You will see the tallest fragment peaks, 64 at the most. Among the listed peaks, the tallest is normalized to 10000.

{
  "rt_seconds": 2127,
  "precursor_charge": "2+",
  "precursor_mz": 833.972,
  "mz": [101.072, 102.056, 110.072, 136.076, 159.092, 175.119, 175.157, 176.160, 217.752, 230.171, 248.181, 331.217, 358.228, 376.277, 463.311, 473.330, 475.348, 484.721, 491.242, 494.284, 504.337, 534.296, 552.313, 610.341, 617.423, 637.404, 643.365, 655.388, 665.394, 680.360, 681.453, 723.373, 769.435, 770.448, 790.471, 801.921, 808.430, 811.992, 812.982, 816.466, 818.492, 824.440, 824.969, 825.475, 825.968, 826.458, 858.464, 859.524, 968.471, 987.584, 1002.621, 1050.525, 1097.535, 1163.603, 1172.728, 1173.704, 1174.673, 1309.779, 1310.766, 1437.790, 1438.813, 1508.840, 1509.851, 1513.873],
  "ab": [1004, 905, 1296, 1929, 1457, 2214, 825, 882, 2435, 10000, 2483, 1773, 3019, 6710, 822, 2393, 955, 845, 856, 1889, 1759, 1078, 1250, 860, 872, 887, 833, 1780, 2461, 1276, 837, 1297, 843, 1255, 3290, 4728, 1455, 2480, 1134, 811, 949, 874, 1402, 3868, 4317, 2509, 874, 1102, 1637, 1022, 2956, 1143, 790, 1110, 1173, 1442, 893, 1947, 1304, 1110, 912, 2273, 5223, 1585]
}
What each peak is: 376.277 is y1 +K[TMT6plex]; 504.337 is y2 +Q; 617.423 is y3 +I; 859.524 is y5 +NQ; 987.584 is y6 +Q; 331.217 is b1 +[TMT6plex]-T; 494.284 is b2 +Y; 680.360 is b3 +W; 808.430 is b4 +Q; 1050.525 is b6 +NQ; 1163.603 is b7 +I; 824.969 is prec-H2O²⁺; 101.072 is imm. Q; 136.076 is imm. Y; 159.092 is imm. W; 230.171 is cleaved tag
Proposed sequence: [TMT6plex]-TYWQNQIQK[TMT6plex]
Match confidence: 99%
Matched intensity: 30%; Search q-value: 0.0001; Observed mass: 1665.929 Da; Residues the ladder does not order: N5-Q6

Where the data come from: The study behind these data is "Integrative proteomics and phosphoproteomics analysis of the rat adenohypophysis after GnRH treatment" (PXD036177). Biological source: Rattus norvegicus. Conditions of this sample: material: adenohypophysis; multiplexed conditions: negative control and GnRH (gonadorelin) treated. Digested with trypsin. MS2 spectra: HCD, acquired on Q Exactive HF.